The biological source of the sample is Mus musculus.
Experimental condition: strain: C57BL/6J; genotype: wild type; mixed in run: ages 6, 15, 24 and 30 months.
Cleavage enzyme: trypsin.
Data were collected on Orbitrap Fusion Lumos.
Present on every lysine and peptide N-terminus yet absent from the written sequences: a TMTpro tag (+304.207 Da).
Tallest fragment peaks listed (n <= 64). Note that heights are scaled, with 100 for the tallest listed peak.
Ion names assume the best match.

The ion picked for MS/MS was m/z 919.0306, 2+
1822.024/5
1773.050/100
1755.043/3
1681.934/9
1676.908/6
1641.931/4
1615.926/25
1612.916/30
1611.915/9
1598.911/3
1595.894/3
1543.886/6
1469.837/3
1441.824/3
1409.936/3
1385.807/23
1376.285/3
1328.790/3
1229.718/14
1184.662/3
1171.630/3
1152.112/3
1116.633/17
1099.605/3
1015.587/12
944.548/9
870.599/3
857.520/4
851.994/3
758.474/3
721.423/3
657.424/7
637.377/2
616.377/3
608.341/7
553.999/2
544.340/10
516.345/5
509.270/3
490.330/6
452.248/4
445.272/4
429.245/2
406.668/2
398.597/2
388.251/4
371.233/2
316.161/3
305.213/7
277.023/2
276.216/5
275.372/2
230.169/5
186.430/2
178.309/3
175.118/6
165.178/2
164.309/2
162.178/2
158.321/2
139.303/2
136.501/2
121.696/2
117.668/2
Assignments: 175.12 y1, 305.21 intact tag, 316.16 y3-NH3, 429.25 y4-NH3, 445.27 b2-CH4SO, 452.25 b1, 509.27 b2, 544.34 b3-CH4SO, 608.34 b3, 616.38 y6, 657.42 b4-CH4SO, 721.42 b4, 758.47 b5-CH4SO, 857.52 y9, 944.55 y10, 1015.59 y11, 1099.61 y12-NH3, 1116.63 y12, 1229.72 y13, 1328.79 y14, 1385.81 y15
Candidate: M(ox)GVITASGLAGLLSAR
Assignment confidence: firm
Lower-ranked matches: n/a
Mods: oxidation on M1; Monoisotopic mass: 1836.0464 Da; Matched intensity: 33%; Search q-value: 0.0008; Protein match: MICOS complex subunit Mic27 (Apool, Q78IK4); Neutral mass: 1836.047 Da